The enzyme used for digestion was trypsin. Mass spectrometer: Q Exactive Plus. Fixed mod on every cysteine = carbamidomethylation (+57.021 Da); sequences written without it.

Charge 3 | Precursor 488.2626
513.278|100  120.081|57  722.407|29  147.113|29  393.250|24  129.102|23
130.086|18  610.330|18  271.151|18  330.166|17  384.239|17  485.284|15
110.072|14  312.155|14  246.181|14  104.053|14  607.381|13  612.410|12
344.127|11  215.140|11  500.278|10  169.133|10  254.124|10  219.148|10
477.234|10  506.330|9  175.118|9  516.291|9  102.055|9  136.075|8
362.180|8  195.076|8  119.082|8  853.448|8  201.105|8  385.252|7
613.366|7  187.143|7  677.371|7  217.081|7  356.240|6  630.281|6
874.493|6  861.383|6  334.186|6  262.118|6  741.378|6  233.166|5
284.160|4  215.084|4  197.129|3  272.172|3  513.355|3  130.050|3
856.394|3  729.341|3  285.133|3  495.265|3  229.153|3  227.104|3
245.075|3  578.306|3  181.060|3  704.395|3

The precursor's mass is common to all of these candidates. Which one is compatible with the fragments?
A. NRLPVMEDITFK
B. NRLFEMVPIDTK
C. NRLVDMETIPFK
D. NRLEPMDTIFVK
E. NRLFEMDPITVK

D
Matched b and y fragment ions: 3 for A, 3 for B, 3 for C, 14 for D and 4 for E.

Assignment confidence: high
Peak annotations: 102.055 is immonium E; 104.053 is immonium M; 120.081 is immonium F; 129.102 is y1-H2O; 130.086 is y1-NH3; 147.113 is y1; 187.143 is TI-CO internal; 197.129 is y3(2+); 215.140 is TI internal; 217.081 is DT internal; 227.104 is EP internal; 229.153 is y2-NH3; 246.181 is y2; 254.124 is b2-NH3; 271.151 is b2; 312.155 is DTI-H2O internal; 330.166 is DTI internal; 344.127 is PMD internal; 356.240 is a3; 362.180 is b6-H2O(2+); 384.239 is b3; 393.250 is y3; 477.234 is DTIF internal; 485.284 is a4; 495.265 is b4-H2O; 506.330 is y4; 513.278 is b4; 607.381 is y5; 610.330 is b5; 704.395 is y6-H2O; 722.407 is y6; 741.378 is b6; 853.448 is y7; 856.394 is b7